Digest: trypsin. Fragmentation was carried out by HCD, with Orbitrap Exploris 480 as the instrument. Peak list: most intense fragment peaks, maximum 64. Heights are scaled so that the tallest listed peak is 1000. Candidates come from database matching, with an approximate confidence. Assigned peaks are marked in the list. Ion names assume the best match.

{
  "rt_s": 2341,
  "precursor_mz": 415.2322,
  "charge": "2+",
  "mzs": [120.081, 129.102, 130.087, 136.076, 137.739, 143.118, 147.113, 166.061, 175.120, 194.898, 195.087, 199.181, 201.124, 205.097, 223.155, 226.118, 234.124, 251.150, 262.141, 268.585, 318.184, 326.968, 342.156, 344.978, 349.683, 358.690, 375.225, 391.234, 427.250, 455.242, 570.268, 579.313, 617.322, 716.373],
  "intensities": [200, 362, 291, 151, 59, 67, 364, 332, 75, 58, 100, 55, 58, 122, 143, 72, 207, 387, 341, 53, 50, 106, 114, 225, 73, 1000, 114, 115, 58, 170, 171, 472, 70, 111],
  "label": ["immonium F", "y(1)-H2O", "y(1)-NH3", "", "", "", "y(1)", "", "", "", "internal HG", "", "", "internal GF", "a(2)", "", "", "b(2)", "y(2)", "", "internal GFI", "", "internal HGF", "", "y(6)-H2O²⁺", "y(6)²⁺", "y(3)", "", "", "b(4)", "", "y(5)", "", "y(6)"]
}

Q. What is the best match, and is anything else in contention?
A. {"IHGFIDK": "good, 90%", "IHGFLDK": "speculative, 5%"}
Leucine and isoleucine cannot be told apart here.